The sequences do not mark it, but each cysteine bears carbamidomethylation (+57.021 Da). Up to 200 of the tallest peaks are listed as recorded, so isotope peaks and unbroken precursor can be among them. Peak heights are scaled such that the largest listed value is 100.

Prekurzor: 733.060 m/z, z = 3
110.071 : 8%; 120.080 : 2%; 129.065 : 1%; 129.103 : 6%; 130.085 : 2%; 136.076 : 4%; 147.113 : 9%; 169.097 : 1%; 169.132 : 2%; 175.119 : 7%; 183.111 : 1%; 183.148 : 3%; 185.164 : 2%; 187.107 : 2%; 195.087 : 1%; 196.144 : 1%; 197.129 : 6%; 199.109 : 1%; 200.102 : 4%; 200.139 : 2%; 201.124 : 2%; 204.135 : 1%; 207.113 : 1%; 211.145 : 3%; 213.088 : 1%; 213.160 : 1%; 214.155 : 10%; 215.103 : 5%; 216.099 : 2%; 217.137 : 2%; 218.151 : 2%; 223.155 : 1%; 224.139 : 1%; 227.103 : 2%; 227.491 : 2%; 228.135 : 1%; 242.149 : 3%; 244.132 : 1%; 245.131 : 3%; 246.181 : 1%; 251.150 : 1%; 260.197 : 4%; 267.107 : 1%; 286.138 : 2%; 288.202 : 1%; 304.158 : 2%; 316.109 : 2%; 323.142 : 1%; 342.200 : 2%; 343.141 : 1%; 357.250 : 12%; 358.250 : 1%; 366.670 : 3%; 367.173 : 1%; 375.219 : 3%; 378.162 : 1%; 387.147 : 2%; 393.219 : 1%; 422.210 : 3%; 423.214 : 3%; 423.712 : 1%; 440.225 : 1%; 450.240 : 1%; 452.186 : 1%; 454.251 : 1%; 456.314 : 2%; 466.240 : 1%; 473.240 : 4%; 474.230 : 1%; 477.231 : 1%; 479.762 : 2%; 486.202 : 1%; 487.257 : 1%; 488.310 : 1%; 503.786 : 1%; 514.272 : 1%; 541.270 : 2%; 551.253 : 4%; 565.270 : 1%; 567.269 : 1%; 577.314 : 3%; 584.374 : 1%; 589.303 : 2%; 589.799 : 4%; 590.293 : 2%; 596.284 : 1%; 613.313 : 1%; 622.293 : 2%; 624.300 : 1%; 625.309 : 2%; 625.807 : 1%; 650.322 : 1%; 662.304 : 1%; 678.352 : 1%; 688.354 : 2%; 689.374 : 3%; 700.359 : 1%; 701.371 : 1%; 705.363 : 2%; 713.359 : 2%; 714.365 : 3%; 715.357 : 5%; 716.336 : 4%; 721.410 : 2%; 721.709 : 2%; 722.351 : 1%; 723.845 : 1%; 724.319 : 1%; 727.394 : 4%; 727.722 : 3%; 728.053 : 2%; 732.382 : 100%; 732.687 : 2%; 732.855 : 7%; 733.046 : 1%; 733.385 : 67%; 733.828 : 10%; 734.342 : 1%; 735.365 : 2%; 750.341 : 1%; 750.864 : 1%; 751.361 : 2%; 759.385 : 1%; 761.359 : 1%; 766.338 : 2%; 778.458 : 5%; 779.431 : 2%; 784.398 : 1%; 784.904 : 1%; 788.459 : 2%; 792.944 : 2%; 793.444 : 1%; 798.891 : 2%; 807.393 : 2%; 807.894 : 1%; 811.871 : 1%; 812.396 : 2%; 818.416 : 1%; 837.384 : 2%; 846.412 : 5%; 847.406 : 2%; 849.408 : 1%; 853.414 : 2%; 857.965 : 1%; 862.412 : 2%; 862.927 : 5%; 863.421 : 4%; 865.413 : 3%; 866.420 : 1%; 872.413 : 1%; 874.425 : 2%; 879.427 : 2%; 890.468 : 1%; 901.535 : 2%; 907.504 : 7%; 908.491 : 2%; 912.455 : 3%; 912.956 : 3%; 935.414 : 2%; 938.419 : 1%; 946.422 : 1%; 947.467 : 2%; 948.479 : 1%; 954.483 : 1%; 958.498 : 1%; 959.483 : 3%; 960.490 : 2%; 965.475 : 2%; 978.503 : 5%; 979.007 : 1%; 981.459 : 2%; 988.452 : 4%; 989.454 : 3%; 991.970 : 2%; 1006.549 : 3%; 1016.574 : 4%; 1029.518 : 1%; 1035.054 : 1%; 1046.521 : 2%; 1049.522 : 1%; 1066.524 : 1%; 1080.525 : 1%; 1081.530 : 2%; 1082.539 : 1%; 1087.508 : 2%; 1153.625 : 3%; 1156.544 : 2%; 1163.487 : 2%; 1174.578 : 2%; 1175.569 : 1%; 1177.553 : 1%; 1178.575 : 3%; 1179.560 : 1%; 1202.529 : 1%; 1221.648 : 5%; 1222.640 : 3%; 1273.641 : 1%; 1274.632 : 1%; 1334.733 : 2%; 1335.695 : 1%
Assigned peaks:
- y1 +K, 147.113
- y2 +L, 260.197
- y3 +P, 357.250
- y4 +V, 456.314
- y5 +Q, 584.374
- y7 +GH, 778.458
- y8 +E, 907.504
- y8^2, 454.251
- y9 +V, 1006.549
- y9^2, 503.786
- y11 +SQ, 1221.648
- y12 +I, 1334.733
- y14^2 +HL, 792.944
- y17^2 +NQE, 978.503
- y18^2 +I, 1035.054
- b2 +QI, 242.149
- b6, 750.341
- b14^2, 807.393
- y1-H2O, 129.103
- y1-NH3, 130.085
- y8-NH3, 890.468
- b2-H2O, 224.139
- b4-H2O, 466.240
- b6-H2O^2, 366.670
- b7-NH3, 846.412
- b7-H2O^2, 423.214
- b8-H2O, 958.498
- b8-NH3, 959.483
- b8-H2O^2, 479.762
- b9-NH3, 1046.521
- b10-NH3, 1174.578
- b11-NH3, 1273.641
- b14-NH3^2, 798.891
- b15-H2O^2, 862.412
- b15-NH3^2, 862.927
- b16-NH3^2, 912.455
- a2, 214.155
- a6, 722.351
- p-NH3^3, 727.394
- internal VEG, 286.138
- internal GHQ, 323.142
- internal GHQV, 422.210
- internal EGHQ, 452.186
- imm. H, 110.071
- y3 M+1, 358.250
- b6-H2O^2 M+1, 367.173
- b7-H2O^2 M+1, 423.712
- y14^2 M+1, 793.444
- b14^2 M+1, 807.894
- b15-NH3^2 M+1, 863.421
- b16-NH3^2 M+1, 912.956
- b8-NH3 M+1, 960.490
- y17^2 M+1, 979.007
Best match: QINQEHLISQVEGHQVPLK, 99%
Modified residues: none
Chemical formula: C96H157N29O30
Calculated mass: 2196.1651 Da
Matched intensity: 26%
Bond coverage: 14 of 18
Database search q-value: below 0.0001
Residues the ladder does not order: N3-E5, S9-Q10, G13-H14

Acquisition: organism=Bos taurus. Recorded for this sample: strain: Holstein; material: rumen epithelium. Proteins were subjected to digestion with trypsin. Mass spectrometer: Q Exactive HF. Fragmentation method: HCD.